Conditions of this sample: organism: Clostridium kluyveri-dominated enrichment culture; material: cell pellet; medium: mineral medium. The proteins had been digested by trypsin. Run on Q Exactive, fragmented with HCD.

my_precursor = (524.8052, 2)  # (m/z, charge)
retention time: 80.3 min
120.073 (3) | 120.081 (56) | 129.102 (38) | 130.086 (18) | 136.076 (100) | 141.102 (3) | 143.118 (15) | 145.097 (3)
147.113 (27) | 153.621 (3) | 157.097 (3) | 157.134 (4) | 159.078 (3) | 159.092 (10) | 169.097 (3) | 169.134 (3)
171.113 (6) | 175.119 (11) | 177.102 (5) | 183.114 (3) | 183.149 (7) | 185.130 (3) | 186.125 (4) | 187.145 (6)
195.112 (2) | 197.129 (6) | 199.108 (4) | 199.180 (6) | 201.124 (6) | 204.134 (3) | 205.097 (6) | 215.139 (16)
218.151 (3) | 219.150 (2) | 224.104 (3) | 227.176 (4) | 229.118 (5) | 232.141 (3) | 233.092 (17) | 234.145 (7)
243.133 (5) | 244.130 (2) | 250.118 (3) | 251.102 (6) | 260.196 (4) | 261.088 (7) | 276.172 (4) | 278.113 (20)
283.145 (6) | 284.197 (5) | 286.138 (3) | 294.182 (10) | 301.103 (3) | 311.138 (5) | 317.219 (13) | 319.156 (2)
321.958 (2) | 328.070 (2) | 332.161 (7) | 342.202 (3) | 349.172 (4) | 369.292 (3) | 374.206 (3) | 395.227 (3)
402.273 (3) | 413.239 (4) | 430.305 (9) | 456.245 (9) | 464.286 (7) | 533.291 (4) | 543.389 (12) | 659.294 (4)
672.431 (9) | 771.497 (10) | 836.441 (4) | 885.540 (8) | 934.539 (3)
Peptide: YNVELLGIK (99%)
Formula: C49H81N11O14; Cleavages seen: 8 of 8; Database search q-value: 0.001; Residues whose order the peaks leave open: none
Fragment annotation: 147.113 (y1) | 260.196 (y2) | 317.219 (y3) | 430.305 (y4) | 543.389 (y5) | 672.431 (y6) | 771.497 (y7) | 885.540 (y8) | 278.113 (b2) | 129.102 (y1-H2O) | 130.086 (y1-NH3) | 261.088 (b2-NH3) | 250.118 (a2) | 284.197 (LLG internal) | 342.202 (VEL internal) | 413.239 (ELLG internal) | 456.245 (NVEL internal) | 136.076 (immonium Y)